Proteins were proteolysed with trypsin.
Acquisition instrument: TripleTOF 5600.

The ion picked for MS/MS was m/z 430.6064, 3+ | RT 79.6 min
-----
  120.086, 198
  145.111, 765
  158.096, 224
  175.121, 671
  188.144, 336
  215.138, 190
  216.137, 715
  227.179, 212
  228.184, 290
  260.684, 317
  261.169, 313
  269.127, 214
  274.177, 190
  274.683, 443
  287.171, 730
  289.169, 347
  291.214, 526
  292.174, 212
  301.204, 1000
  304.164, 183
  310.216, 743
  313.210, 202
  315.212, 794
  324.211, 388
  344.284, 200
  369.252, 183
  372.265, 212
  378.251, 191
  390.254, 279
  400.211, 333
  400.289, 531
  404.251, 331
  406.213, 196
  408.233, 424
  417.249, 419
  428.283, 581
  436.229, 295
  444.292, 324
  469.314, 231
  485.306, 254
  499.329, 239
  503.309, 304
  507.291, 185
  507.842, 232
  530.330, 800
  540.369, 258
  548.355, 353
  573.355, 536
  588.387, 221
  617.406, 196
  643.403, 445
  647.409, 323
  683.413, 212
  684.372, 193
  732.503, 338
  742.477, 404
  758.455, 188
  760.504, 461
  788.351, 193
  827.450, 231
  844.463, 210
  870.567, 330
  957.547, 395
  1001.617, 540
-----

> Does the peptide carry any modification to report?
Yep: an iTRAQ 4-plex tag on the N-terminus and an iTRAQ 4-plex tag on K2.

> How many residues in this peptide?
8 residues long.

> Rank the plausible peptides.
[+144.1021]-MK[+144.1021]VILLER (prob. 99%)

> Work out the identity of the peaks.
158.096 (y1-NH3+) | 175.121 (y1+) | 304.164 (y2+) | 313.210 (y5-H2O++) | 315.212 (b3-H2O++) | 324.211 (b3++) | 417.249 (y3+) | 428.283 (b5-H2O++) | 499.329 (y7-NH3++) | 507.842 (y7++) | 530.330 (y4+) | 548.355 (b2+) | 643.403 (y5+) | 647.409 (b3+) | 732.503 (a4+) | 742.477 (y6+) | 760.504 (b4+)

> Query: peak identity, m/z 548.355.
mz=548.355; ion=b2+; description=the first 2 residues (MK), charge 1+

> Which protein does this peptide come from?
Large ribosomal subunit protein bL9 (rplI, B5EP97), residues 1 to 8.

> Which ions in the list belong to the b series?
b2, b3 and b4.